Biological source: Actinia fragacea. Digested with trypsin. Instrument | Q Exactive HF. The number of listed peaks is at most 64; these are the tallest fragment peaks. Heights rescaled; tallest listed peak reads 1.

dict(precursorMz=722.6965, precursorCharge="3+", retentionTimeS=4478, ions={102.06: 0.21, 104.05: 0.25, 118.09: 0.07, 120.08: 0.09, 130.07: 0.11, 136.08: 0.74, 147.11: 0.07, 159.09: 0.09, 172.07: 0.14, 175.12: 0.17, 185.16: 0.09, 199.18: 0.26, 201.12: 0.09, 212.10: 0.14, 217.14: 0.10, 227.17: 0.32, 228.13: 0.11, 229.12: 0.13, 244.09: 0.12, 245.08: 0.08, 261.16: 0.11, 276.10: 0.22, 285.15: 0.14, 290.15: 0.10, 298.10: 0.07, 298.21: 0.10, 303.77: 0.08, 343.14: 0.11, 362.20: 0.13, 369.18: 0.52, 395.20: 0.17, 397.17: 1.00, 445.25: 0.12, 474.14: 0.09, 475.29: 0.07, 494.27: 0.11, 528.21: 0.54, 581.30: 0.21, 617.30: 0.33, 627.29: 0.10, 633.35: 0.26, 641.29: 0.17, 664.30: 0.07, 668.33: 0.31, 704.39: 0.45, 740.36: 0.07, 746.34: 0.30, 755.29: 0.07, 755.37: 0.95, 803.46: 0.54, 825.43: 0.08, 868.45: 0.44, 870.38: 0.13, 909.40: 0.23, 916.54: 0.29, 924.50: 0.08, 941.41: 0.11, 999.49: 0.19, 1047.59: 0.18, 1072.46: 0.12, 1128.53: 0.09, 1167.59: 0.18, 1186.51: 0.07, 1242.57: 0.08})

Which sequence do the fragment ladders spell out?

The precursor's neutral mass is 2165.068 Da, given m/z 722.6965 and charge 3+.

The y-ion series, read from the C-terminus, with a start of 19.018 (water plus a proton):
y1 175.12: +156.10 = R
y3 395.20: +220.08 = a gap (could be G + Y, in either order)
y4 494.27: +99.07 = V
y5 581.30: +87.03 = S
y6 668.33: +87.03 = S
y7 755.37: +87.04 = S
y8 868.45: +113.08 = L/I
y9 999.49: +131.04 = M
y10 1128.53: +129.04 = E
y11 1242.57: +114.04 = N
Last y ion to whole peptide (MH+): 923.50 = a gap (residues unknown)

b ladder as read from the N-terminus, with a proton (1.007) as the base:
b2 227.17: +226.16 = tentatively L/I + L/I
b3 298.21: +71.04 = A
b ion 825.43: +527.22 = a gap (residues unknown)
b ion 924.50: +99.07 = V
b ion 1167.59: +243.09 = a gap (could be D + Q, or E + N, or G + W, in either order)

What the steps support is [226.16 Da]A[527.22 Da]VNEMLSSSV[220.08 Da]R; they leave the rest open. Leu and Ile weigh the same, so both are written L.

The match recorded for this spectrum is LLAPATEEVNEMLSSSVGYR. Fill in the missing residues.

- LL: calculated 226.168, observed 226.16
- PATEE: calculated 527.223, observed 527.22
- GY: calculated 220.085, observed 220.08
The whole peptide comes to 2165.067 Da, against 2165.068 measured.

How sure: firm
Peak assignments: 175.12 (y1), 395.20 (y3), 494.27 (y4), 581.30 (y5), 668.33 (y6), 755.37 (y7), 868.45 (y8), 999.49 (y9), 1128.53 (y10), 1242.57 (y11), 227.17 (b2), 298.21 (b3), 825.43 (b8), 924.50 (b9), 1167.59 (b11), 199.18 (a2), 627.29 (int PATEEV), 102.06 (E immonium), 104.05 (M immonium), 136.08 (Y immonium)